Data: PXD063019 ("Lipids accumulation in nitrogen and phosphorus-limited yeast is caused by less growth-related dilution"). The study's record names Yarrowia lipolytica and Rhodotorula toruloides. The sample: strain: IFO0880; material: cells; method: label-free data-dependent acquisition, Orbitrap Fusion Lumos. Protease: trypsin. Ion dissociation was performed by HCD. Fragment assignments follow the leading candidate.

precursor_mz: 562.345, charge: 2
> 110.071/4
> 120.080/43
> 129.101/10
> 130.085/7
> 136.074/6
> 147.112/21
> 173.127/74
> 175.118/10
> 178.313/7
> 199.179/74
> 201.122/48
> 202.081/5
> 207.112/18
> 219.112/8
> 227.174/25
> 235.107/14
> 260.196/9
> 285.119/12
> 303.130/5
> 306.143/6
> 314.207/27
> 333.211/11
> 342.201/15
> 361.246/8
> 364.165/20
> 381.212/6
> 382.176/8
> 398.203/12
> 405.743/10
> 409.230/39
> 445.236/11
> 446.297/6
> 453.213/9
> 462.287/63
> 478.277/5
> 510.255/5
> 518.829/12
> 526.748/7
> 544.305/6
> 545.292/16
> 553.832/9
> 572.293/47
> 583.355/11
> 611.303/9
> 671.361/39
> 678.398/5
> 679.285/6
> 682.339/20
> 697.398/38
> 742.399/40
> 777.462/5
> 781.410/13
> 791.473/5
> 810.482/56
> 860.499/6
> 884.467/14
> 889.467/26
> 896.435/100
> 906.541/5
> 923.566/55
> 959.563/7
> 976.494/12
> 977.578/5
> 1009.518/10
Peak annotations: 147.112 y1 +K, 333.211 y3 +SV, 446.297 y4 +L, 583.355 y5 +H, 697.398 y6 +N, 810.482 y7 +L, 405.743 y7(2+), 923.566 y8 +L, 462.287 y8(2+), 518.829 y9(2+) +L, 201.122 b2 +SL, 314.207 b3 +L, 678.398 b6 +LNH, 791.473 b7 +L, 977.578 b9 +SV, 129.101 y1-H2O, 130.085 y1-NH3, 906.541 y8-NH3, 860.499 b8-H2O, 959.563 b9-H2O, 173.127 a2, 553.832 precursor-NH3(2+), 478.277 internal LLNH, 110.071 Imm-H
Best hit: SLLLNHLSVK (prob. 99%)
PTMs: none
From protein: Beta-lactamase-like protein (FGENESH: predicted gene_2.3, A0A0K3C7Z1)
Location: 358-367
Observed mass: 1122.675 Da
Probable co-eluting peptide: LIDVATEYAK (2+), giving 227.174 b2, 342.201 b3, 381.212 y3, 510.255 y4, 611.303 y5, 682.339 y6, 742.399 b7, 781.410 y7, 896.435 y8, 976.494 b9, 1009.518 y9